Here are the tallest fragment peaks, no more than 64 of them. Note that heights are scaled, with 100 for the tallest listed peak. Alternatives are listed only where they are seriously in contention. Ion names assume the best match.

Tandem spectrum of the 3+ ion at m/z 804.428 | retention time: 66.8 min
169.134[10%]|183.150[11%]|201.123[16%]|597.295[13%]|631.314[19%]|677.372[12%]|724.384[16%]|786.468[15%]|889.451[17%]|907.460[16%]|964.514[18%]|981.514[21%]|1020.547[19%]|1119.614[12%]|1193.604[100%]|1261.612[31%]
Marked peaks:
597.30  y11^2
677.37  b6
724.38  y6
889.45  b8-H2O
907.46  b8
981.51  y9
1020.55  b9
1119.61  b10
1193.60  y11
Putative peptide: LAQHNIETLVVPDSAVFALMSR
Confidence: 0.90
Modifications: none; Molecular formula: C107H175N29O32S; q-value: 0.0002; Taxon: Saccharomyces cerevisiae; Order taken from the database: L1-I6, E7-T8, P12-D13, S14-V16, F17-R22

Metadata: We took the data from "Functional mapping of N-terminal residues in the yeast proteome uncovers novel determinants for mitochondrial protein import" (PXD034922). Sample source (organism): Saccharomyces cerevisiae. IgG affinity purification of protein A-tagged NAT subunits with ribosomes; overnight trypsin digestion; nanoLC C18 50 cm column, 98 min gradient; Q Exactive Plus, positive mode, Top20 data-dependent HCD. Experimental condition: strain: BY4741; material: cells; genotype: ARD1-protein A tagged; treatment: bait Ard1p (NatA); extract: IgG affinity purification of translating ribosomes (sel-TRAP). Digestion enzyme: trypsin. Peptide fragmentation: HCD.